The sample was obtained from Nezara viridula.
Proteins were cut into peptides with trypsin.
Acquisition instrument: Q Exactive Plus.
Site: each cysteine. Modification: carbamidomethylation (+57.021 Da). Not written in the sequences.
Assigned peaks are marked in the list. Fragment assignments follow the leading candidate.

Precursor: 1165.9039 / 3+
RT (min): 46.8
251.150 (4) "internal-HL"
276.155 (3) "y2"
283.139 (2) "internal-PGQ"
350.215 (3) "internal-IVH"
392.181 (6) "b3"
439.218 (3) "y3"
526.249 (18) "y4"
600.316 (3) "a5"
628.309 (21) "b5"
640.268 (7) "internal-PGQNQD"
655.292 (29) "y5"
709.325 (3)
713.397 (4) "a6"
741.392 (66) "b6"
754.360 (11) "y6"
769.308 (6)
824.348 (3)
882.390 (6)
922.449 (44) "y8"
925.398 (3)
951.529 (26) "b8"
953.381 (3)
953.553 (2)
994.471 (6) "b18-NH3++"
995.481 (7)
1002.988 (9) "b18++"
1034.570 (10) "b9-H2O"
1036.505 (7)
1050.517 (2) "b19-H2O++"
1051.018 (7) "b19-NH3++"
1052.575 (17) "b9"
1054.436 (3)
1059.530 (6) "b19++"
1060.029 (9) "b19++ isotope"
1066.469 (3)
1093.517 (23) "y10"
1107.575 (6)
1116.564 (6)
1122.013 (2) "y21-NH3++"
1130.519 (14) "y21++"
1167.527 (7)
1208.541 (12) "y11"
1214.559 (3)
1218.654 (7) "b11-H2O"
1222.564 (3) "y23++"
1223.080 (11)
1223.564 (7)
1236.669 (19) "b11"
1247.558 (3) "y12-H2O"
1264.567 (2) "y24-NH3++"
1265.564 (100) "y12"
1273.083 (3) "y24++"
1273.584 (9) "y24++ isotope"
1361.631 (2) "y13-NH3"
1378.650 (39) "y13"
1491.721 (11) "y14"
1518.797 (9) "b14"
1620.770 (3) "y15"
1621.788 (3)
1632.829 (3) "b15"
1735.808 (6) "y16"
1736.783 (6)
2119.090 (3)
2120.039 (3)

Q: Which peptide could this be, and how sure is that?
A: DYIVHLPITPSPGQNQDELIGDGNPAVESYEK (prob. 0.99)

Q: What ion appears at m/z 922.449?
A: m/z 922.449: y8, the last 8 residues (PAVESYEK), charge 1+.

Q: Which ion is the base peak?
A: It is y12 at m/z 1265.564: the last 12 residues (GDGNPAVESYEK), charge 1+.